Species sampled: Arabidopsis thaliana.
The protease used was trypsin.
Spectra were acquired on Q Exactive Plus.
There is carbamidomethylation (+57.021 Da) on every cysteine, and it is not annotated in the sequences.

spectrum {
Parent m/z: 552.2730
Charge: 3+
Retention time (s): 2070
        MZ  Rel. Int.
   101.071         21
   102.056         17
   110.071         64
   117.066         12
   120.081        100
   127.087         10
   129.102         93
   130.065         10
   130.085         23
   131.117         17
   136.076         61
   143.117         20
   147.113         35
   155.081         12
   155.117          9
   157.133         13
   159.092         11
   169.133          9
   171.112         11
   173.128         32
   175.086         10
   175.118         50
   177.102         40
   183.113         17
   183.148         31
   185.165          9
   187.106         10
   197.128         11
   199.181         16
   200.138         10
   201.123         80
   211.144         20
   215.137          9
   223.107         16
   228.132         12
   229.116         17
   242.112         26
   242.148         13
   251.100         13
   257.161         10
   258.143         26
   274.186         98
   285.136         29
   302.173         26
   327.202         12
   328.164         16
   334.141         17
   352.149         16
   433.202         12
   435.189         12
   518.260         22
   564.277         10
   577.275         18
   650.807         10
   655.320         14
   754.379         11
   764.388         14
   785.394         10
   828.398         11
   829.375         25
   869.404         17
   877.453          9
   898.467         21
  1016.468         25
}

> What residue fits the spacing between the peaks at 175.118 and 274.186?
For a gap of 99.068, the match is valine (V), with residue mass 99.068.

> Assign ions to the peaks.
120.081,immonium F
274.186,y2
110.071,immonium H
175.118,y1
242.112,b3
1016.468,y8
518.260,y4
577.275,y9^2+
869.404,y7
102.056,immonium E
328.164,y5^2+
655.320,y5
117.066,a2
754.379,y6
257.161,y2-17
650.807,y10^2+

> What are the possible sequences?
* SGPLFHFDVHEDVR [very high]

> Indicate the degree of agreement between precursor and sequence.
From the calculated m/z, 552.2706, an error of +4.4 ppm follows.

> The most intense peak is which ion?
m/z 120.081 is immonium F: the immonium ion of phenylalanine.

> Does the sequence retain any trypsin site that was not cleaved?
There are none.